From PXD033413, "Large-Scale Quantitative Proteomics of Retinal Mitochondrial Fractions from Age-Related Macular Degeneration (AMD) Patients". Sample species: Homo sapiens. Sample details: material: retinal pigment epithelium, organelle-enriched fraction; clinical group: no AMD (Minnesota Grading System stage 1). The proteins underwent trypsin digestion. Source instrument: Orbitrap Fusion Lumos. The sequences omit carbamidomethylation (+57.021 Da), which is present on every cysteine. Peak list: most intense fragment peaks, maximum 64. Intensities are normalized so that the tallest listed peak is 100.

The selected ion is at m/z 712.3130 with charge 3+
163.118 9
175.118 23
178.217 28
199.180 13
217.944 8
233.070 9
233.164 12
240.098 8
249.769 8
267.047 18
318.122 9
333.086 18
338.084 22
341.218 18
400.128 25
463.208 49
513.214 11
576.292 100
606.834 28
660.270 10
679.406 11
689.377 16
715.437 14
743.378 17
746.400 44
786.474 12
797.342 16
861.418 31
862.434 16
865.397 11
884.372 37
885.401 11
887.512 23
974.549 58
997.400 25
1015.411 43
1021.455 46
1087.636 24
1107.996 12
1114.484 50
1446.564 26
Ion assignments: {"175.118": "y1+ +R", "463.208": "y3+ +QC", "576.292": "y4+ +I", "689.377": "y5+ +I", "746.400": "y6+ +G", "861.418": "y7+ +D", "1021.455": "y8+ +C", "240.098": "b2+ +[-17.0265]-QQ", "400.128": "b3+ +C", "513.214": "b4+ +L", "797.342": "b6+ +FH", "884.372": "b7+ +S", "1015.411": "b8+ +M", "1114.484": "b9+ +V", "1446.564": "b12+ +CDG", "318.122": "y2-NH3+", "997.400": "b8-H2O+", "333.086": "internal CDG"}
Top hit: [-17.0265]-QQCLFHSMVCDGIIQCR [very high, 99%]
Modified residues: cyclisation to pyroglutamate on the N-terminus
Chemical formula: C88H139N27O27S4
Error: -2.1 ppm
Backbone bonds with an ion: 13 of 16
Protein match: Sortilin-related receptor (SORL1, Q92673)
Neutral mass: 2133.917 Da
Stretches of unproven order: Q1-Q2, F5-H6, Q15-C16